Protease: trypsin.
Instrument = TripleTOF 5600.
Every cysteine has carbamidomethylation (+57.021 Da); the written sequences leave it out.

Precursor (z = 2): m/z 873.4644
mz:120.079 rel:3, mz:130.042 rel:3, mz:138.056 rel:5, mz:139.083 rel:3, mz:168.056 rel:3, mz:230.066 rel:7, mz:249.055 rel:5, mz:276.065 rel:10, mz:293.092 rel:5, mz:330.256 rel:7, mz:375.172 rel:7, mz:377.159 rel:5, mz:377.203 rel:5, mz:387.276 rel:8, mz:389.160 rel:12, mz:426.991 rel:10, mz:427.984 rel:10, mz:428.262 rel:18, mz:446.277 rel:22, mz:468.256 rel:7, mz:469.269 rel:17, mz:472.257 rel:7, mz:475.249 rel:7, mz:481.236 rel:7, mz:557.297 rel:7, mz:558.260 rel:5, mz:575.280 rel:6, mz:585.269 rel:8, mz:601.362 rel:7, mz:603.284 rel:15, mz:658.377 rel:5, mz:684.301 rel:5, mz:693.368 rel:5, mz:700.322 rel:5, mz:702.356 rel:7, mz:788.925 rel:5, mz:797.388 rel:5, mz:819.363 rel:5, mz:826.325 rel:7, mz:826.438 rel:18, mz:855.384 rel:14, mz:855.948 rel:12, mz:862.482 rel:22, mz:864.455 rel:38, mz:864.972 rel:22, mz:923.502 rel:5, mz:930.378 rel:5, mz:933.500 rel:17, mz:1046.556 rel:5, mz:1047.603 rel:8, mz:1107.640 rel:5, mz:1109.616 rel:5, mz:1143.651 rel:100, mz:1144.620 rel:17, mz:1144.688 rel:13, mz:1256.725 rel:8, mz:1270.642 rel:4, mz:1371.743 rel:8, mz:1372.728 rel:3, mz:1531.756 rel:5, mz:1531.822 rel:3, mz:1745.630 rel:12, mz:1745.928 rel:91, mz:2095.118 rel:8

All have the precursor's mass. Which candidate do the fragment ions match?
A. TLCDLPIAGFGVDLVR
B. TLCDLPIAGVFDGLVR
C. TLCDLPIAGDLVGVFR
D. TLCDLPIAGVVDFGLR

A
Matches among the b and y ions: 12 for A, 10 for B, 9 for C and 9 for D.

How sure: very strong
Marked peaks: y11 (1143.651), p (1745.928), p-H2O^2 (864.455), y8 (862.482), y9 (933.500), b5 (603.284), y12 (1256.725), b5-H2O (585.269), y3 (387.276), y13 (1371.743), b3 (375.172), y5 (601.362), a5 (575.280), y6 (658.377), b6 (700.322), y14 (1531.822), imm. F (120.079)